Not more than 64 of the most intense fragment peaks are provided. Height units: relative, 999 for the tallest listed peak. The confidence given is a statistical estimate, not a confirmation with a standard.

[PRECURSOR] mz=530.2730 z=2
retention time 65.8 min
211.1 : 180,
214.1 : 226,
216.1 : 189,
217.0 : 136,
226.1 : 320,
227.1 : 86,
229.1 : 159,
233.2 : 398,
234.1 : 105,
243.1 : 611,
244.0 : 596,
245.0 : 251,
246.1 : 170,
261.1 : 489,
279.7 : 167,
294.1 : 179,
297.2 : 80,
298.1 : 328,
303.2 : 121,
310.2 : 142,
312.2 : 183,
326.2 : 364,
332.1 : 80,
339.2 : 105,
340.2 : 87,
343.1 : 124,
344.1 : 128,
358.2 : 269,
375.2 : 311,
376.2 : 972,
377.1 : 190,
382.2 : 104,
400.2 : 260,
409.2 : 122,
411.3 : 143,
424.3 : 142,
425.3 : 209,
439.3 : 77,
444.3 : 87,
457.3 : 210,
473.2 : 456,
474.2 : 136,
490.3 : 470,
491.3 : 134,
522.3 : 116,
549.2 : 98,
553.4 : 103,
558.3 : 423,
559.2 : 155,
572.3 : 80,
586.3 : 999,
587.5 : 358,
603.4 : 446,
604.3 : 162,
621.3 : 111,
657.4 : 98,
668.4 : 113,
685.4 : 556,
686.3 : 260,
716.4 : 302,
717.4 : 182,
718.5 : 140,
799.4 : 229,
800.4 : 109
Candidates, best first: {"M[Oxidation]IDPIVNEL": 0.99}
Modified residues: oxidation on M1
Elemental formula: C46H78N10O16S
Calculated monoisotopic mass: 1058.5318 Da
Mass error: -0.3 ppm
Share of listed intensity explained: 36%
Bonds covered: 4 of 8
Residues the ladder does not order: M1-D3, N7-L9
Fragment matches:
211.1 : 180 "none",
214.1 : 226 "none",
216.1 : 189 "none",
217.0 : 136 "none",
226.1 : 320 "none",
227.1 : 86 "none",
229.1 : 159 "none",
233.2 : 398 "a2",
234.1 : 105 "none",
243.1 : 611 "none",
244.0 : 596 "none",
245.0 : 251 "none",
246.1 : 170 "none",
261.1 : 489 "y2 or b2",
279.7 : 167 "none",
294.1 : 179 "none",
297.2 : 80 "none",
298.1 : 328 "none",
303.2 : 121 "none",
310.2 : 142 "none",
312.2 : 183 "none",
326.2 : 364 "none",
332.1 : 80 "none",
339.2 : 105 "none",
340.2 : 87 "none",
343.1 : 124 "none",
344.1 : 128 "none",
358.2 : 269 "y3-NH3 or b3-H2O",
375.2 : 311 "y3",
376.2 : 972 "b3",
377.1 : 190 "b3 13C",
382.2 : 104 "none",
400.2 : 260 "none",
409.2 : 122 "none",
411.3 : 143 "none",
424.3 : 142 "none",
425.3 : 209 "none",
439.3 : 77 "none",
444.3 : 87 "none",
457.3 : 210 "y4-NH3",
473.2 : 456 "b4",
474.2 : 136 "y4",
490.3 : 470 "none",
491.3 : 134 "none",
522.3 : 116 "none",
549.2 : 98 "none",
553.4 : 103 "none",
558.3 : 423 "none",
559.2 : 155 "none",
572.3 : 80 "none",
586.3 : 999 "b5",
587.5 : 358 "none",
603.4 : 446 "none",
604.3 : 162 "none",
621.3 : 111 "none",
657.4 : 98 "none",
668.4 : 113 "none",
685.4 : 556 "b6",
686.3 : 260 "b6 13C",
716.4 : 302 "none",
717.4 : 182 "none",
718.5 : 140 "none",
799.4 : 229 "y7 or b7",
800.4 : 109 "none"

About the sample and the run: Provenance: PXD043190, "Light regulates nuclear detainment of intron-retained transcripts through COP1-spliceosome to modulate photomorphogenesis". The sample under study is from Arabidopsis thaliana. The sample: genotype: DCS5 overexpression (YFP tag); treatment: immunoprecipitation bait DCS5 (YFP tag). The proteins were cleaved with trypsin. Spectra were recorded on Orbitrap Fusion using HCD fragmentation. Fragment tolerance: 0.5 m/z.